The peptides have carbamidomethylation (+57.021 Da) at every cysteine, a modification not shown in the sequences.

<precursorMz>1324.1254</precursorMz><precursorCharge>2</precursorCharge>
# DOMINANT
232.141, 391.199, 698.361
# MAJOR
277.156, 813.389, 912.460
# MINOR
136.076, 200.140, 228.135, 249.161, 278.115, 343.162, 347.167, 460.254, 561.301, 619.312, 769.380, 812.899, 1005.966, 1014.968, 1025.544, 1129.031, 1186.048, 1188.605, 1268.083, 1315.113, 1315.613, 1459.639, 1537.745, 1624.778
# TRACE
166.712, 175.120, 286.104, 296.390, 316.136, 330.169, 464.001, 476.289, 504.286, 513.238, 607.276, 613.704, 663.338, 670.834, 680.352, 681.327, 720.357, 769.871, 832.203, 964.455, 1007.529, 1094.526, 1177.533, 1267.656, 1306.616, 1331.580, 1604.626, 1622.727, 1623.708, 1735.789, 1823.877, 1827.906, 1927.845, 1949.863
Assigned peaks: {"175.120": "y1", "232.141": "y2", "347.167": "y3", "460.254": "y4", "561.301": "y5", "698.361": "y6", "813.389": "y7", "912.460": "y8", "1025.544": "y9", "1188.605": "y10", "663.338": "y11++", "1537.745": "y13", "769.380": "y13++", "1624.778": "y14", "812.899": "y14++", "964.455": "y17++", "1014.968": "y18++", "1129.031": "y20++", "1186.048": "y21++", "277.156": "b2", "391.199": "b3", "504.286": "b4", "619.312": "b5", "720.357": "b6", "1459.639": "b13", "1735.789": "b15", "680.352": "y6-H2O", "1007.529": "y9-H2O", "1005.966": "y18-H2O++", "1177.533": "y21-NH3++", "249.161": "a2", "476.289": "a4", "1315.113": "prec-H2O++", "1315.613": "prec-NH3++", "200.140": "internal NI-CO", "228.135": "internal NI", "278.115": "internal YN", "330.169": "internal IDT", "343.162": "internal NID", "136.076": "imm. Y"}
Possible sequences:
- IYNIDTSSESPDHYLVDHTLDGR | 99%
Modifications: none
Chemical formula: C114H171N31O42
Precursor error: +6.2 ppm
Source protein: Fatty acid synthase (FASN, P49327)
Taxon: Homo sapiens
Order taken from the database: I1-Y2, S7-E9, P11-D12

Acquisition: Species sampled: Homo sapiens. Fragmentation = HCD.